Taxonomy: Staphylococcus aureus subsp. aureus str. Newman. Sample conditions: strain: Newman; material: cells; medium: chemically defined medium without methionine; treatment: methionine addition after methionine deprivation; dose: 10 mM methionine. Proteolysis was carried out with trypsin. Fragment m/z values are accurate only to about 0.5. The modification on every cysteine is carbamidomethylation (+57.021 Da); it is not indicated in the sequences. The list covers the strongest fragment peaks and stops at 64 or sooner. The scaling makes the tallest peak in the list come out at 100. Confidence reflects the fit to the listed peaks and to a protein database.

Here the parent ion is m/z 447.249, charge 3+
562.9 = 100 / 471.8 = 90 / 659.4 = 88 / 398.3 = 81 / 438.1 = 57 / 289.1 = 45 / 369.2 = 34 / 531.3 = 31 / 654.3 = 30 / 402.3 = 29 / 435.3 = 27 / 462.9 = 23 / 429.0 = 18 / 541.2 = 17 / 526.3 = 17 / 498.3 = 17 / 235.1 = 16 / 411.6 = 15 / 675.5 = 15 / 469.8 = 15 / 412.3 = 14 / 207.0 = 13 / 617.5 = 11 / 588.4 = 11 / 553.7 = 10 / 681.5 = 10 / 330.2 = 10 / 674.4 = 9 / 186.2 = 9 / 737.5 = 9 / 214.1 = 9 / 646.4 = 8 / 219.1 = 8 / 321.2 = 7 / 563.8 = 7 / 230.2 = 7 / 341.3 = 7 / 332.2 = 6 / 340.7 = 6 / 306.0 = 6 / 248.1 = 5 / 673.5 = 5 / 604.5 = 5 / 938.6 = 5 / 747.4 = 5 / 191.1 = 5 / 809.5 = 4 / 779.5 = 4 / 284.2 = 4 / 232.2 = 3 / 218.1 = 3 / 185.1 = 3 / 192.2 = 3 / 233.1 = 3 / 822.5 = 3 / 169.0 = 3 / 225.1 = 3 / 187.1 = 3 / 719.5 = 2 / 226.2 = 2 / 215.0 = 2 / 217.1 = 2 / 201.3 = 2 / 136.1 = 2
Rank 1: KIGVPGEQELGGR [0.55]; or KLGVPGEQELGGR [0.40]
The sequence fits with Ile and with Leu.
Neutral mass: 1338.725 Da
Marked peaks for the leading candidate:
214.1	y2-H2O or a2
225.1	b2-NH3
232.2	y2
289.1	y3
330.2	y6++
341.3	b7++
398.3	b4
402.3	y4
462.9	y9-H2O++
469.8	b9++
471.8	y9++
526.3	b10++
531.3	y5
659.4	y6
681.5	b7
809.5	b8
938.6	b9